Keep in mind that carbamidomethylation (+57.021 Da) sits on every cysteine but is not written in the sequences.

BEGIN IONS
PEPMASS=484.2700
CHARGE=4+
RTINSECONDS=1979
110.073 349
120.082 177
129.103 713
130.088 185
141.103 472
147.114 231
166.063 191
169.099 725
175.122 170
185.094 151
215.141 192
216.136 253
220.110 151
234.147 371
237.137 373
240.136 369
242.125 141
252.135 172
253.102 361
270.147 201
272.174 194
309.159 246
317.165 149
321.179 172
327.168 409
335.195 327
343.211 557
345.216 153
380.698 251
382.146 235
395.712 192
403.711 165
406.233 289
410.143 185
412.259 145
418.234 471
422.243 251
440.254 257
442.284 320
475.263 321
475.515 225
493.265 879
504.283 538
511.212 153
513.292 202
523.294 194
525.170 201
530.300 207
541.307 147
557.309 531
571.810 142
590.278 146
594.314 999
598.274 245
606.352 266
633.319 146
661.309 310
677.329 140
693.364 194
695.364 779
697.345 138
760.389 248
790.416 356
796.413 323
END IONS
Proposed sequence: PAASITSKPATLTTTSATSK
Estimated confidence: 0.99
Mods: none
Molecular formula: C82H144N22O31
Calculated mass: 1933.0368 Da
From protein: BUB3-interacting and GLEBS motif-containing protein ZNF207 (ZNF207, O43670)
Position in protein: 343-362
Precursor neutral mass: 1933.051 Da
Order taken from the database: P1-A2, S7-T11
Peak assignments:
129.103: y1-H2O+
130.088: y1-NH3+
141.103: a2+
147.114: y1+
169.099: b2+
215.141: internal IT
216.136: y2-H2O+
234.147: y2+
240.136: b3+
252.135: internal PAT-H2O
270.147: internal PAT
309.159: b4-H2O+
327.168: b4+
335.195: y3+
406.233: y4+
412.259: a5+
422.243: b5-H2O+
440.254: b5+
493.265: y5+
504.283: b11-H2O++
513.292: b11++
523.294: b6-H2O+
541.307: b6+
594.314: y6+
695.364: y7+
796.413: y8+

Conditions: The sample analysed here came from Homo sapiens. Protease: trypsin. Fragmentation: HCD.